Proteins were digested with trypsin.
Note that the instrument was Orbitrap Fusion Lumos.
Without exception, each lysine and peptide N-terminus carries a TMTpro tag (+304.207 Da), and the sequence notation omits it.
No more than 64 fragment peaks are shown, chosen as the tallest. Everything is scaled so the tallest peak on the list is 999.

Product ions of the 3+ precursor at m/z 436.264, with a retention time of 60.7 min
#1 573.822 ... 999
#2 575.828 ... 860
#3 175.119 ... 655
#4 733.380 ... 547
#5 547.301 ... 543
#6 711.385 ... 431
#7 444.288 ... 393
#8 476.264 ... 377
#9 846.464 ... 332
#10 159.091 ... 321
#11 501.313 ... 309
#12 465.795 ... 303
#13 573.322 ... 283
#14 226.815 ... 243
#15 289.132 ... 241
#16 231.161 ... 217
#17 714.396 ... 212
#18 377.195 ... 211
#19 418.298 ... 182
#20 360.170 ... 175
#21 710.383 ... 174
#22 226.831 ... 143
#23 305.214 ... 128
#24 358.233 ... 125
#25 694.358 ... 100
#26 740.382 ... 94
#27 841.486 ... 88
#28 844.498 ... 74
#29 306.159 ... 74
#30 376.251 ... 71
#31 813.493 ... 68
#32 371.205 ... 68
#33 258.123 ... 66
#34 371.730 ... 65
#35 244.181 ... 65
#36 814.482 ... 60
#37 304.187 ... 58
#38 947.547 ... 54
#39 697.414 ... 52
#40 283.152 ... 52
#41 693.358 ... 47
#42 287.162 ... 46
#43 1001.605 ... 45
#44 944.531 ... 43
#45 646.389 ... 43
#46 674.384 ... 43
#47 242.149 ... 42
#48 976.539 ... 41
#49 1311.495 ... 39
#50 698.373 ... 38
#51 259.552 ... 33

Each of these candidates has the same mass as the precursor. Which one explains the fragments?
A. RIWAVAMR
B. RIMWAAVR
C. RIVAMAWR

A, peptide RIWAVAMR.

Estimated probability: 0.99
Matched peaks: 159.09 is immonium W | 175.12 is y1 | 231.16 is b1++ | 242.15 is int(AVA) | 258.12 is int(WA) | 289.13 is y2-NH3 | 305.21 is intact tag | 306.16 is y2 | 360.17 is y3-NH3 | 371.21 is int(IWA) | 377.20 is y3 | 465.80 is b5++ | 476.26 is y4 | 501.31 is b6++ | 547.30 is y5 | 733.38 is y6 | 814.48 is b4-NH3 | 846.46 is y7